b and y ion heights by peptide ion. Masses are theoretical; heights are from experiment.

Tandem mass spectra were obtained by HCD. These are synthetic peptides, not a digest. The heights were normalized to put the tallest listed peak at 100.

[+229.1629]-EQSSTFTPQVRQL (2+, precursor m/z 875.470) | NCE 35
260.160: 7 y2
359.213: 63 b1
416.262: 12 y3
487.271: 36 b2
515.330: 10 y4
574.303: 21 b3
661.335: 20 b4
740.441: 60 y6
745.894: 51 b11++
762.383: 35 b5
809.923: 21 b12++
841.489: 19 y7
909.452: 48 b6
988.557: 21 y8
1010.499: 100 b7
1089.605: 22 y9
1176.637: 23 y10
1235.611: 21 b9
1263.669: 40 y11
1334.679: 9 b10
1391.728: 49 y12

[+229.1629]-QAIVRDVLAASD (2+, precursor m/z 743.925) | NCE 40
134.045: 8 y1
221.077: 40 y2
292.114: 4 y3
358.229: 51 b1
363.151: 3 y4
429.266: 37 b2
456.777: 100 b6++
506.311: 32 b7++
542.350: 70 b3
562.853: 50 b8++
598.372: 63 b9++
633.890: 30 b10++
641.418: 39 b4
677.406: 11 b11++
846.432: 8 y8
912.546: 8 b6
945.500: 8 y9
1011.615: 8 b7
1058.584: 9 y10
1124.699: 7 b8
1129.621: 24 y11
1195.736: 5 b9

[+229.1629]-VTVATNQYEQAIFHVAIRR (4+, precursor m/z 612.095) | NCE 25
175.119: 3 y1
329.239: 1 b1
430.286: 7 b2
449.772: 4 y7++
501.612: 6 y12+++
506.314: 8 y8++
529.355: 31 b3
541.833: 16 y9++
544.299: 4 y13+++
582.313: 6 y14+++
600.392: 61 b4
605.862: 38 y10++
615.995: 4 y15+++
670.383: 90 y11++
701.440: 29 b5
751.915: 100 y12++
815.482: 13 b6
815.944: 33 y13++
872.966: 23 y14++
923.490: 9 y15++
943.541: 13 b7
959.008: 1 y16++

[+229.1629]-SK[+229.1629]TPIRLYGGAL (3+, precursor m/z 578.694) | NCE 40
132.102: 100 y1
203.139: 38 y2
260.160: 4 y3
317.202: 15 b1
337.734: 26 b2++
388.258: 72 b3++
480.245: 4 y5
493.326: 38 b5++
571.377: 15 b6++
627.919: 4 b7++
709.440: 32 y11++
737.961: 17 b9++
749.430: 11 y7
766.472: 70 b10++
775.508: 11 b3
801.990: 15 b11++
959.567: 43 y9
1060.615: 13 y10

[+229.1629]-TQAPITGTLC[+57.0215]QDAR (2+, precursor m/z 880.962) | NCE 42
175.119: 40 y1
246.156: 100 y2
331.218: 47 b1
361.183: 3 y3
459.276: 67 b2
489.242: 5 y4
530.314: 40 b3
627.366: 4 b4
649.272: 4 y5
740.450: 12 b5
762.356: 4 y6
841.498: 5 b6
898.520: 4 b7
920.425: 5 y8
999.567: 7 b8
1021.473: 5 y9
1134.557: 3 y10
1231.610: 13 y11
1302.647: 4 y12

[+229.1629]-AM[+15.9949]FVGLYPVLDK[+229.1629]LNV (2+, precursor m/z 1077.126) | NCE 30
301.207: 27 b1
448.243: 13 b2
595.311: 22 b3
694.380: 40 b4
702.471: 80 y4
751.401: 16 b5
817.498: 20 y5
864.485: 37 b6
905.023: 27 b12++
930.582: 18 y6
961.565: 39 b13++
1018.586: 24 b14++
1027.548: 68 b7
1029.651: 4 y7
1126.703: 100 y8
1223.670: 7 b9
1289.767: 40 y9
1402.851: 10 y10
1451.781: 18 b11
1459.872: 45 y11
1558.941: 9 y12
1706.009: 6 y13

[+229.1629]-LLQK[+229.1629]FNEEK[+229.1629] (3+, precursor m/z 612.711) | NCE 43
343.254: 100 b1
376.276: 53 y1
456.338: 46 b2
471.331: 16 b4++
505.318: 32 y2
544.865: 6 b5++
584.397: 32 b3
601.887: 9 b6++
626.869: 10 y6++
634.361: 15 y3
666.408: 7 b7++
690.898: 8 y7++
730.929: 6 b8++
747.440: 12 y8++
748.404: 25 y4
895.472: 22 y5